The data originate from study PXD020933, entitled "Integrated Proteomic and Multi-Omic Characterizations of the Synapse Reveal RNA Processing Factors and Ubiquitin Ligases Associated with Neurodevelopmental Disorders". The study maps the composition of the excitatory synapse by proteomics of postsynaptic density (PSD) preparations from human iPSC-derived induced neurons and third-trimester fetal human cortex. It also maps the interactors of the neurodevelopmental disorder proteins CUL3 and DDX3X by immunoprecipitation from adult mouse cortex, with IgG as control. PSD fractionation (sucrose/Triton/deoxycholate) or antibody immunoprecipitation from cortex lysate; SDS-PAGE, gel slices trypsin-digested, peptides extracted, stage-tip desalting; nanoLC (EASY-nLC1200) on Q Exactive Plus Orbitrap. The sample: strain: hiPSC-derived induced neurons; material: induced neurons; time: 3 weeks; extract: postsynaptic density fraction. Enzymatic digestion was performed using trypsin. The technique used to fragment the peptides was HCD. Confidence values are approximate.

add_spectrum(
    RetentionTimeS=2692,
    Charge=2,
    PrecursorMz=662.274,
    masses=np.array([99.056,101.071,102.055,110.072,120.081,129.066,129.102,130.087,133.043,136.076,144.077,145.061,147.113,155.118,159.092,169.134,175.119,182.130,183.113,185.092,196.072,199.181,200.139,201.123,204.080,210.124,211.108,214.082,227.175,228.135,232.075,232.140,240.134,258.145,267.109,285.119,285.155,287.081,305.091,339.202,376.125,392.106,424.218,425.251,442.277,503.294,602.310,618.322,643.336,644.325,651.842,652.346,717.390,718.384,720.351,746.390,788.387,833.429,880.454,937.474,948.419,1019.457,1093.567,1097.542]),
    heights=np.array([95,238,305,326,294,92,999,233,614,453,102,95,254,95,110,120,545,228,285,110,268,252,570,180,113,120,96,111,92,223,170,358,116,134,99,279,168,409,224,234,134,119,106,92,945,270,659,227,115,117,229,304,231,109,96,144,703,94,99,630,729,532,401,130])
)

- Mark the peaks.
  175.119 = y1 +R, 232.140 = y2 +G, 442.277 = y4 +PL, 602.310 = y5 +C[+57.0215], 788.387 = y6 +W, 948.419 = y7 +C[+57.0215], 1019.457 = y8 +A, 145.061 = b2 +GS, 305.091 = b3 +C[+57.0215], 376.125 = b4 +A, 425.251 = y4-NH3, 287.081 = b3-H2O, 392.106 = internal-C[+57.0215]AC[+57.0215], 133.043 = imm(C(cam)), 159.092 = imm(W)

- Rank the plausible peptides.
  GSC[+57.0215]AC[+57.0215]WC[+57.0215]PLGR
Certainty: 0.99